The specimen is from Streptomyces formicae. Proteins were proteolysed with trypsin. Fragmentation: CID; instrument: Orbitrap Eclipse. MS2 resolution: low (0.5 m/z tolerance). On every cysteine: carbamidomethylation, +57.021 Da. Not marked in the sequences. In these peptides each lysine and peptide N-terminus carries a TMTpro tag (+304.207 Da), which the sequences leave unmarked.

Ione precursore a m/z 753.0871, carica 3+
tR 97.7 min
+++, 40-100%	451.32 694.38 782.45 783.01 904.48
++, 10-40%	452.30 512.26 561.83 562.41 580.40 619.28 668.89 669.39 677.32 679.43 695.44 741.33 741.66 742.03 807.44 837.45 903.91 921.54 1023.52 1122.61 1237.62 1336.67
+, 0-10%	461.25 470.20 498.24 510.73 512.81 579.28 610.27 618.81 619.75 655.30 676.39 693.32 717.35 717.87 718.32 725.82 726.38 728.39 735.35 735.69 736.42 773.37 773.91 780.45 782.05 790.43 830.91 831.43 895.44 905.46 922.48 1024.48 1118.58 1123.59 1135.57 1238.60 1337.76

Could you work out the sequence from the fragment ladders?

For the precursor at m/z 753.0871 in charge state 3+, the neutral mass is 2256.239 Da.

Here is the y series, read from the C-terminus and starting from water plus a proton (19.018):
y1 451.32: +432.30 = K(+304.21)
y2 580.40: +129.08 = E
y3 694.38: +113.98 = N
y4 807.44: +113.06 = L/I
y5 921.54: +114.10 = N
y7 1135.57: +214.03 = a gap consistent with D + V, or L/I + T
Last y ion to MH+: 1121.68 = an unassigned stretch

Take a proton (1.007) as the start and read the b series from the N-terminus:
b? 679.43: +678.42 = an unassigned stretch
b? 780.45: +101.02 = T
b? 837.45: +57.00 = G
b? 1023.52: +186.07 = W
b? 1122.61: +99.09 = V
b? 1237.62: +115.01 = D
b? 1336.67: +99.05 = V

Together the steps give <678.42>TGWVDVNLNEK, with each open stretch written as its mass. L = Leu or Ile.

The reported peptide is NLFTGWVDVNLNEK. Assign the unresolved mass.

678.42: [+304.2071]-NLF, 678.403 by calculation
Calculated mass 2256.240 Da; observed 2256.239 Da.

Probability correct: 0.99
Annotation: {"y1": 451.32, "y1 M+1": 452.30, "y5²⁺": 461.25, "b6²⁺": 512.26, "b7²⁺": 561.83, "y2": 580.40, "b8-H2O²⁺": 610.27, "b8²⁺": 619.28, "b9²⁺": 668.89, "y3-H2O": 676.39, "y3-NH3": 677.32, "b3": 679.43, "y3": 694.38, "y3 M+1": 695.44, "b10²⁺": 725.82, "b11-H2O²⁺": 773.37, "b4": 780.45, "b11²⁺": 782.45, "y4": 807.44, "b12-H2O²⁺ or b12-NH3²⁺": 830.91, "b5": 837.45, "b13-H2O²⁺ or b13-NH3²⁺": 895.44, "b13²⁺": 903.91, "y5": 921.54, "y5 M+1": 922.48, "b6": 1023.52, "b6 M+1": 1024.48, "y7-NH3": 1118.58, "b7": 1122.61, "b7 M+1": 1123.59, "y7": 1135.57, "b8": 1237.62, "b8 M+1": 1238.60, "b9": 1336.67, "b9 M+1": 1337.76}